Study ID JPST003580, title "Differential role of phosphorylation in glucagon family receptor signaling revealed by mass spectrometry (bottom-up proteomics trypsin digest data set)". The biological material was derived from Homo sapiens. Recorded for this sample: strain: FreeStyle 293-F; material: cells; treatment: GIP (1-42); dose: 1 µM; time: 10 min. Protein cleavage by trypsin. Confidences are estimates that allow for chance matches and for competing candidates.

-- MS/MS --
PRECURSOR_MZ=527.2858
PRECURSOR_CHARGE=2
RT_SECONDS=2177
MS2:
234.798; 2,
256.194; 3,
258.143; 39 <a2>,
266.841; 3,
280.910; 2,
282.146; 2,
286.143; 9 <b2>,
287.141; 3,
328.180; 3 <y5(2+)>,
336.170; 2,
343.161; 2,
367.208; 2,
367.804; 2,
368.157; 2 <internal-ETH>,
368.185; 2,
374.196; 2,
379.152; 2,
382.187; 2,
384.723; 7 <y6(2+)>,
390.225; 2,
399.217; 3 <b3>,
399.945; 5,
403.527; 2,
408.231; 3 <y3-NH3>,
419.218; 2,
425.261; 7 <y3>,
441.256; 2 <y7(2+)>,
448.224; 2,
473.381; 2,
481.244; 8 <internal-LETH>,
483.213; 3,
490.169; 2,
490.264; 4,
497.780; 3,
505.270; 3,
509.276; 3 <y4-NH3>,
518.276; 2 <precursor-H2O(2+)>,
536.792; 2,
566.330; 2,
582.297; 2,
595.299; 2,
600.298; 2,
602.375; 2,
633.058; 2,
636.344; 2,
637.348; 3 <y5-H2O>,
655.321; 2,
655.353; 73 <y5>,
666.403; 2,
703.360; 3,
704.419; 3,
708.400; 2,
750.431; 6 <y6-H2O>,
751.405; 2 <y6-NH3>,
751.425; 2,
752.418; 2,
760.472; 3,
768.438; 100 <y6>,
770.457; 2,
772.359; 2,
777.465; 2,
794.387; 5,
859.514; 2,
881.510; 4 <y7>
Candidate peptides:
1) (+57.02)-DILETHLR, 75%
2) D(+57.02)ILETHLR, 10%
3) something else, 15%